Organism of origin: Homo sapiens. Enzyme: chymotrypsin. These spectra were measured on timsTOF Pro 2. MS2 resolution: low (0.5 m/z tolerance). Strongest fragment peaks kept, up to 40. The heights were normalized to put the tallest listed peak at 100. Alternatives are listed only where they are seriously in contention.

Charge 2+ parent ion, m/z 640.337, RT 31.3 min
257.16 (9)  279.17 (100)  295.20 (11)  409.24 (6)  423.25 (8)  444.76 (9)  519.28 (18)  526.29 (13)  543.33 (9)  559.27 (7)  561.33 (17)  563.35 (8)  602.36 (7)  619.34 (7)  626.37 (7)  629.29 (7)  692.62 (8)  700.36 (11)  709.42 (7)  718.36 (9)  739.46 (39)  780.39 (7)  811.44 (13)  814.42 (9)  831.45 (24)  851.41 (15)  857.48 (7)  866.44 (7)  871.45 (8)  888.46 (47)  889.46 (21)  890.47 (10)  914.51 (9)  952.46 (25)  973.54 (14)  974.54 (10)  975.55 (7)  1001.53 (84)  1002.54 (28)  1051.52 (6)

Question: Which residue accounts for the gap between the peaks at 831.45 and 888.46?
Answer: The residue mass of glycine (G) is 57.02, which matches the gap of 57.01.

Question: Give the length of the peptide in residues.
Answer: 12 residues.

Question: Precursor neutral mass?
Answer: First m/z − 1.00728, then × 2: 1278.659 Da.

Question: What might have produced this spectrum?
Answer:
* DFKQGAAIGIPY [99%]

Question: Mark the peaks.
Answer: 279.17 y2+ | 444.76 b9++ | 519.28 b4+ | 559.27 b5-NH3+ | 619.34 a6+ | 629.29 b6-H2O+ | 700.36 b7-H2O+ | 718.36 b7+ | 814.42 b8-NH3+ | 831.45 b8+ | 888.46 b9+ | 889.46 y9+ | 890.47 y9+ isotope | 973.54 a10+ | 1001.53 b10+ | 1002.54 b10+ isotope

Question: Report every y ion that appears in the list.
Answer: y2 and y9.

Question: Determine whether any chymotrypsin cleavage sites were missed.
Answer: Yes, 1: after F2.

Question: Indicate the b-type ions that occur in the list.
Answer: b4, b7, b8, b9 and b10.

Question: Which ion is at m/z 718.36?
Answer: The annotation at m/z 718.36 is b7+, which stands for the first 7 residues (DFKQGAA), charge 1+.